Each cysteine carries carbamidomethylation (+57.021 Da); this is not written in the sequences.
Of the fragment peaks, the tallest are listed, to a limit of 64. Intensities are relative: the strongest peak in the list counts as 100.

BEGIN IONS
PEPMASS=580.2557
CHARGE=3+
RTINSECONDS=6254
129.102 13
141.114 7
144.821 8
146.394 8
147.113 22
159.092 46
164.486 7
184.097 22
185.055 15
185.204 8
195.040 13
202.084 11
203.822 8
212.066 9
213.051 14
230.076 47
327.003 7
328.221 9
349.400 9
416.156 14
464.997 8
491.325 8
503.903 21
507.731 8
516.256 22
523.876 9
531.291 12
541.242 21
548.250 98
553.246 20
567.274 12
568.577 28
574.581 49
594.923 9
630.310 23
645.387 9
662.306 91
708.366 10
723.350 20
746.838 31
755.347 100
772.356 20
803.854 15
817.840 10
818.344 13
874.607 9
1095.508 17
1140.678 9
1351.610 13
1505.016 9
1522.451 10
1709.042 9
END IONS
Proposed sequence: DNWK[Succinyl]WHM[Oxidation]YDTVK [0.90]
Modified residues: succinylation on K4 and oxidation on M7
Chemical formula: C79H107N19O24S
Backbone bonds with an ion: 5 of 11
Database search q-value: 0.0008
Source protein: Succinate dehydrogenase [ubiquinone] flavoprotein subunit, mitochondrial (SDH1, Q00711)
Protein positions: 108-119
Measured neutral mass: 1737.745 Da
Matched peaks:
y10^2+: 755.347
y8^2+: 548.250
y9^2+: 662.306
p-17^3+: 574.581
b2: 230.076
immonium W: 159.092
y10-17^2+: 746.838
y9-64^2+: 630.310
y1: 147.113
y10^3+: 503.903
y6: 772.356
y10-64^2+: 723.350
y11-17^2+: 803.854
b2-17: 213.051
b3: 416.156
y1-18: 129.102
a2: 202.084
b2-18: 212.066

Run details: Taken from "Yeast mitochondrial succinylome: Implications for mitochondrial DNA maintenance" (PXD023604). The sample was obtained from Saccharomyces cerevisiae. The study maps lysine succinylation of proteins in purified mitochondria of Saccharomyces cerevisiae. Mitoplasts from wild type and an LSC1 deletion strain (succinyl-CoA ligase subunit) were analysed in biological triplicates, with anti-succinyllysine enrichment and a protein background aliquot. Sample details: material: mitochondria (mitoplasts); genotype: wild type; extract: anti-succinyllysine enrichment. The digestion used trypsin. Run on LTQ Orbitrap Elite, fragmented with HCD.